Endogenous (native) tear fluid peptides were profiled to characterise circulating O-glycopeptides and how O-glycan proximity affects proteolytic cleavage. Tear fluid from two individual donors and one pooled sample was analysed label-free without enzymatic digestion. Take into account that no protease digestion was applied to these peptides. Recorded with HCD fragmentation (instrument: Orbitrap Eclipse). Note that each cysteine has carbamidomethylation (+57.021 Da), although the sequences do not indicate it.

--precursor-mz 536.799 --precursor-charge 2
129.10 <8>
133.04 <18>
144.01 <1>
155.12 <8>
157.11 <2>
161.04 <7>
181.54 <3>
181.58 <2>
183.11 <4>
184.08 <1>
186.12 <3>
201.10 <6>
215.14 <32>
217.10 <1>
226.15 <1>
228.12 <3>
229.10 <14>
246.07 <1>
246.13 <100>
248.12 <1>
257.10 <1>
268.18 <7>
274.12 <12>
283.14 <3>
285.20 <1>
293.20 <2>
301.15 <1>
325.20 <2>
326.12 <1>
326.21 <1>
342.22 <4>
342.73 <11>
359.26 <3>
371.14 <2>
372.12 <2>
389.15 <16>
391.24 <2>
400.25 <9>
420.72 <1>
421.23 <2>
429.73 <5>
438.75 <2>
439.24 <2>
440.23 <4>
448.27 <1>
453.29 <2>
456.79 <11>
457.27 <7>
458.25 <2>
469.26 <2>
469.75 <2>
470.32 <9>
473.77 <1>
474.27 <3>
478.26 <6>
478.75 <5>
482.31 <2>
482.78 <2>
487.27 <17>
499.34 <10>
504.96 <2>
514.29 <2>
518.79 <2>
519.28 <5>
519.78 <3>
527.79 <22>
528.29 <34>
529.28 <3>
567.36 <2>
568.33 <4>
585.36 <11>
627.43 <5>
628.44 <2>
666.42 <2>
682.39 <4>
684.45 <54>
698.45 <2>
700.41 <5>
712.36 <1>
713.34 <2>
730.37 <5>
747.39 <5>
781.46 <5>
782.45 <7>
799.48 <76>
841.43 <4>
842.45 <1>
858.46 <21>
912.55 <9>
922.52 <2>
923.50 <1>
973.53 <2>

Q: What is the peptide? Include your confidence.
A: CLDGKRKPV (prob. 0.99)

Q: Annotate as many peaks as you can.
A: a1 (133.04), GK internal (186.12), y2 (215.14), KP internal (226.15), a2 (246.13), b2 (274.12), KR internal (285.20), DGK internal (301.15), y3-17 (326.21), GKR internal (342.22), y6^2 (342.73), b3-18 (371.14), b3 (389.15), y7-18^2 (391.24), y7^2 (400.25), b7-18^2 (420.72), b7-17^2 (421.23), b7^2 (429.73), y8-17^2 (448.27), y8^2 (456.79), b8-18^2 (469.26), b8-17^2 (469.75), GKRK internal (470.32), b8^2 (478.26), y4-17 (482.31), y4 (499.34), precursor-18^2 (527.79), precursor-17^2 (528.29), y5 (627.43), y6 (684.45), b6-18 (712.36), b6-17 (713.34), b6 (730.37), y7-18 (781.46), y7-17 (782.45), y7 (799.48), b7-17 (841.43), b7 (858.46), y8 (912.55)